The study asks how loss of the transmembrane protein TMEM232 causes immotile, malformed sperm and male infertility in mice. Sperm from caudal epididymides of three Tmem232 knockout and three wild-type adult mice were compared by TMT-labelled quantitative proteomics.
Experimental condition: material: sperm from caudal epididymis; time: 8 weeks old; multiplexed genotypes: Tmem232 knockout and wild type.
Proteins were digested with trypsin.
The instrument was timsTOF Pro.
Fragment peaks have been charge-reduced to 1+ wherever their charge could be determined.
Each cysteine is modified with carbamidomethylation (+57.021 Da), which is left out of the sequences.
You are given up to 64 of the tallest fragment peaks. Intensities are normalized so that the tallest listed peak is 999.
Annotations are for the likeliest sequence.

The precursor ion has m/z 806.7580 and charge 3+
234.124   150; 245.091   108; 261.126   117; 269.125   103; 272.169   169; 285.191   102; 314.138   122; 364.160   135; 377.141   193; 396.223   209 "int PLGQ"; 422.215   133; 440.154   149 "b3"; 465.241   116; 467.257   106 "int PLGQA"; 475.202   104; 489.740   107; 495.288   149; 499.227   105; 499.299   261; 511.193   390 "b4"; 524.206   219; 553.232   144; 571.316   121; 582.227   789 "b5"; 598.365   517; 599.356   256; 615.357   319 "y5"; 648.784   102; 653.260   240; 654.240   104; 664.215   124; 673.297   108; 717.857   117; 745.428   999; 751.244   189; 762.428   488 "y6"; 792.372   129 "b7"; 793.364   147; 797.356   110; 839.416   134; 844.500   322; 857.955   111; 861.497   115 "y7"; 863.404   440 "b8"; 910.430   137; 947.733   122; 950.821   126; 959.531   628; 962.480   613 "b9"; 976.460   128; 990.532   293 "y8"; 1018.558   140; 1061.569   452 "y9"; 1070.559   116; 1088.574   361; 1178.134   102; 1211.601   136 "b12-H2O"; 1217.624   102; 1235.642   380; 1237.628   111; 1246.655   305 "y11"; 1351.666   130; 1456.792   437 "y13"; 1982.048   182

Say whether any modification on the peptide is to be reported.
The answer is yes: acetylation on the N-terminus.

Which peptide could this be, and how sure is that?
(+42.01)-MEHAAPLAVPLGQAEVFQALQR, firm, 99%

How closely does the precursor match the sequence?
The error is -0.2 ppm relative to the theoretical m/z of 806.7581.